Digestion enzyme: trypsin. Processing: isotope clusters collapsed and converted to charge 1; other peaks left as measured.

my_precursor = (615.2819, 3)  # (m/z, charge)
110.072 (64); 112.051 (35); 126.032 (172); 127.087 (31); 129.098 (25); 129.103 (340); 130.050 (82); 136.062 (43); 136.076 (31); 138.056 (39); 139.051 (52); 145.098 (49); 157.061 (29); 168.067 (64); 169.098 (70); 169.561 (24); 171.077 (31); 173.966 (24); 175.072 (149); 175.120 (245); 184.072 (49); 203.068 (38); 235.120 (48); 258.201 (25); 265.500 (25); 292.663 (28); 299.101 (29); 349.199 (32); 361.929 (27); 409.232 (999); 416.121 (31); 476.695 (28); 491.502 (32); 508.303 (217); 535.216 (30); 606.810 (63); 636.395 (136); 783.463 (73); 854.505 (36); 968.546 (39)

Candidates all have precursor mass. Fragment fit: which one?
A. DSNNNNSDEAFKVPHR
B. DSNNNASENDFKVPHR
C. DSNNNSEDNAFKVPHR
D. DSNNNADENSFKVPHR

The answer is C. The matched b and y ions number 7 for A, 6 for B, 9 for C and 6 for D.

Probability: 99%
Peak assignments: 409.232 (y3) | 175.120 (y1) | 508.303 (y4) | 175.072 (a2) | 636.395 (y5) | 783.463 (y6) | 110.072 (imm(H)) | 606.810 (y10 2+) | 235.120 (int PH) | 968.546 (y8) | 203.068 (b2) | 854.505 (y7) | 299.101 (b3-H2O)